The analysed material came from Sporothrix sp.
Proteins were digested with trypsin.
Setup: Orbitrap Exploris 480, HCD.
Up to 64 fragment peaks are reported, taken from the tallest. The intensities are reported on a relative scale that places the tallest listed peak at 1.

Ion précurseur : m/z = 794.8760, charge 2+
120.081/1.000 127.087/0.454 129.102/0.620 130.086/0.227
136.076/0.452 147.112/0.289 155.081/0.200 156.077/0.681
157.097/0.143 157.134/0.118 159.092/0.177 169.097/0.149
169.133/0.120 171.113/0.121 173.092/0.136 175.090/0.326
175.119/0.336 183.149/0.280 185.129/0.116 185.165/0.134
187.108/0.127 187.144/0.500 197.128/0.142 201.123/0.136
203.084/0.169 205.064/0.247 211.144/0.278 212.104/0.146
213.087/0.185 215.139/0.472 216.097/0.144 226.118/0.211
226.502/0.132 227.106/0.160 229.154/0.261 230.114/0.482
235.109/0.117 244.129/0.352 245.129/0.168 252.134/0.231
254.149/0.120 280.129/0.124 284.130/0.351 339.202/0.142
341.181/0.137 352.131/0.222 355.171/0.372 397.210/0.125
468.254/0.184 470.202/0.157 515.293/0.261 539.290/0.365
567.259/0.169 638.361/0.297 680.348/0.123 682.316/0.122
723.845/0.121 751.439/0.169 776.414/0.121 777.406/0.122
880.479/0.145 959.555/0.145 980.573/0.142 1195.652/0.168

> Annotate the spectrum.
* 120.081 = Imm-F
* 156.077 = y(1)
* 205.064 = b(2)
* 284.130 = y(3)
* 352.131 = b(3)
* 355.171 = y(4)
* 468.254 = y(5)
* 539.290 = y(6)
* 638.361 = y(7)
* 751.439 = y(8)
* 880.479 = y(9)

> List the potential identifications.
M[+15.9949]GFNDQEIVALAGAH 0.99

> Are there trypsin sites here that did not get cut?
Missed sites: 0.

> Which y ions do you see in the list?
y1, y3, y4, y5, y6, y7, y8 and y9.

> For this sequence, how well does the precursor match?
The error is +1.4 ppm relative to the theoretical m/z of 794.8748.